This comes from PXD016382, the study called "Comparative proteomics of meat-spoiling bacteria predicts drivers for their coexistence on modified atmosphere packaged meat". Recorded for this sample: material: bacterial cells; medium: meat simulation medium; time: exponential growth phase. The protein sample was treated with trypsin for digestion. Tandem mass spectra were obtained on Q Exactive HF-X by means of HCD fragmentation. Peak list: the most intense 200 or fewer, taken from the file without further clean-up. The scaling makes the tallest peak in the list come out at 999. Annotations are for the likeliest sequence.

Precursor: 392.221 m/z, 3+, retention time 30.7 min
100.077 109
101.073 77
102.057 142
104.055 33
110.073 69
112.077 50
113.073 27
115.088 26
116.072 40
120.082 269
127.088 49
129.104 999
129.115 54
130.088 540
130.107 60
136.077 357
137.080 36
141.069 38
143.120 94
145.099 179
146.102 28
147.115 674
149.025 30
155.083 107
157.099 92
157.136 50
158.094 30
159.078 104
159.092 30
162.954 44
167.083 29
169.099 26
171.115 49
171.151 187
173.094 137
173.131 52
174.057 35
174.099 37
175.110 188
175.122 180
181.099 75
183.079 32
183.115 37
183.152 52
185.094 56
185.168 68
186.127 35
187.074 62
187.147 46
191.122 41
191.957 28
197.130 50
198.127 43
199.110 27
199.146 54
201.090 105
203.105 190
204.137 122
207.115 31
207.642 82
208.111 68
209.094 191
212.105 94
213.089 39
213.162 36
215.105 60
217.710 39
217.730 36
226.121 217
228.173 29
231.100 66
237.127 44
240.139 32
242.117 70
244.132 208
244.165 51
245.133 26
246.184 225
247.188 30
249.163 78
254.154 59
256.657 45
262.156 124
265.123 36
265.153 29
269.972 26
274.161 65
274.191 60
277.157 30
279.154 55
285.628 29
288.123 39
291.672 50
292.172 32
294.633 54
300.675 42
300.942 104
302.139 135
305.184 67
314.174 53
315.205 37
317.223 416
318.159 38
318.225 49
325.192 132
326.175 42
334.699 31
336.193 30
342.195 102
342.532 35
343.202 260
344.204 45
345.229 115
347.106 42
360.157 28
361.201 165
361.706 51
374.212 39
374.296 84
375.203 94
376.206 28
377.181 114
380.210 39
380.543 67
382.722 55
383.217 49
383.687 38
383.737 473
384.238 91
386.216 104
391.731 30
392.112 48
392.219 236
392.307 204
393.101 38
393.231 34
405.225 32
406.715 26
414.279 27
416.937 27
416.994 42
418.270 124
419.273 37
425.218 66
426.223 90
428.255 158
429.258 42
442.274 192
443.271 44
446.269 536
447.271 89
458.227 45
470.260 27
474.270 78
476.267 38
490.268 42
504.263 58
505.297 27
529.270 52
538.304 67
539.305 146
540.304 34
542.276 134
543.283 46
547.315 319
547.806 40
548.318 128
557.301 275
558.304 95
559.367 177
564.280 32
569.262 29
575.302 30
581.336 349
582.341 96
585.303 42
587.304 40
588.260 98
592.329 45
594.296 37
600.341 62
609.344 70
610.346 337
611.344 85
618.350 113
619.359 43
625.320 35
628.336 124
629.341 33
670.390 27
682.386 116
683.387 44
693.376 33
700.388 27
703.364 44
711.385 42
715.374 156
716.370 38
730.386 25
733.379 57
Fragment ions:
* 102.057 = Imm-E
* 129.104 = y1-H2O
* 130.088 = y1-NH3
* 130.107 = y1-H2O iso1
* 147.115 = y1
* 226.121 = b2-H2O
* 228.173 = y2-H2O
* 244.132 = b2
* 245.133 = b2 iso1
* 246.184 = y2
* 247.188 = y2 iso1
* 265.153 = y5-H2O^2+
* 274.161 = y5^2+
* 279.154 = b5^2+
* 288.123 = internal DAT
* 300.675 = y6-H2O^2+
* 302.139 = internal ATE
* 314.174 = internal VVD
* 315.205 = a3
* 317.223 = y3
* 318.225 = y3 iso1
* 325.192 = b3-H2O
* 326.175 = b3-NH3
* 343.202 = b3
* 344.204 = b3 iso1
* 386.216 = p-H2O^3+
* 392.219 = p^3+
* 414.279 = a4
* 428.255 = y4-H2O
* 429.258 = y4-H2O iso1
* 442.274 = b4
* 446.269 = y4
* 447.271 = y4 iso1
* 547.315 = y5
* 548.318 = y5 iso1
* 557.301 = b5
* 558.304 = b5 iso1
* 600.341 = y6-H2O
* 618.350 = y6
* 619.359 = y6 iso1
* 628.336 = b6
* 629.341 = b6 iso1
* 715.374 = y7-H2O
* 733.379 = y7
Hits: {"DKVVDATEAVK": "very strong"}
Modified residues: none; Monoisotopic mass: 1173.6241 Da; Bonds covered: 9 of 10; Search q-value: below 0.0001